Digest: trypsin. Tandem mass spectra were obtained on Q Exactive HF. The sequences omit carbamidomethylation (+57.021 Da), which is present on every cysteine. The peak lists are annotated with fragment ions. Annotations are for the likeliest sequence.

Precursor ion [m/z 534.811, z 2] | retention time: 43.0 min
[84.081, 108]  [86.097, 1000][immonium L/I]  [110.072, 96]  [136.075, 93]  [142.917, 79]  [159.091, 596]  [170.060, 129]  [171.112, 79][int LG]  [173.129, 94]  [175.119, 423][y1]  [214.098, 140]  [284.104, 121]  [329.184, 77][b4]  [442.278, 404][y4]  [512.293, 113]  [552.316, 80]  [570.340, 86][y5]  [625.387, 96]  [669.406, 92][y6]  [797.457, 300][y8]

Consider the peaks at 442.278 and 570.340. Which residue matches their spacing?
That is a gap of 128.062, so it matches glutamine (Q) (residue mass 128.059).

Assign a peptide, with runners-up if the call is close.
ASLGAVQPAVR (0.99)